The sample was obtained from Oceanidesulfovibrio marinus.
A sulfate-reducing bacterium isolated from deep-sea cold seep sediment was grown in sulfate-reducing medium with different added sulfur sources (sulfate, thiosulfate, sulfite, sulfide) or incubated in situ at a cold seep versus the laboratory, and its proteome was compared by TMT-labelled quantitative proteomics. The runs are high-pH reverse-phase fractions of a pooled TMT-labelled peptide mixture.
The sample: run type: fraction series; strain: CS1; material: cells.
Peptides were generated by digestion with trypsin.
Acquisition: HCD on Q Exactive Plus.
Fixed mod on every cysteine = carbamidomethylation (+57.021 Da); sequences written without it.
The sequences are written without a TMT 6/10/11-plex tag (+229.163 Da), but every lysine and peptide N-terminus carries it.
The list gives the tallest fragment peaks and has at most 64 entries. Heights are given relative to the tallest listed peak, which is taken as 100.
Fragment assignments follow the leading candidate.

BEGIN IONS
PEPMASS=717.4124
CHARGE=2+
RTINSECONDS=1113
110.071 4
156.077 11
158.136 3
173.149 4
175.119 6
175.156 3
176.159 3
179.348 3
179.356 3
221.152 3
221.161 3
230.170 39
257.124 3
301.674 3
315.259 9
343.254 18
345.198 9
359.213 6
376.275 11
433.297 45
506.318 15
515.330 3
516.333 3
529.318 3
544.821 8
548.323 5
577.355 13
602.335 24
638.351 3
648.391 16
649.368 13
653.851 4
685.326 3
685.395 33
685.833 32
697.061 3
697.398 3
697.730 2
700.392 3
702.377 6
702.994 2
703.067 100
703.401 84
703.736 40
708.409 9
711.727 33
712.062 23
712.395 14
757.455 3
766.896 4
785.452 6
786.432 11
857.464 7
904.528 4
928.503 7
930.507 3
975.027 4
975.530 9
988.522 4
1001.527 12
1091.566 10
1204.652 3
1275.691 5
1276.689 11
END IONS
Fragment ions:
376.275 y_1 +K
433.297 y_2 +G
548.323 y_3 +D
649.368 y_4 +T
786.432 y_5 +H
857.464 y_6 +A
928.503 y_7 +A
1091.566 y_8 +Y
343.254 b_1 +L
506.318 b_2 +Y
577.355 b_3 +A
648.391 b_4 +A
785.452 b_5 +H
1001.527 b_7 +TD
315.259 a_1
757.455 a_5
708.409 prec-H2O^2
110.071 imm H
230.170 whole tag
ID: LYAAHTDGK
ID confidence: 99%
Close rivals: n/a
Theoretical neutral mass: 1432.8080 Da
From protein: Hemerythrin (DQK91_08710, A0A6P1ZJ82)
Observed mass: 1432.810 Da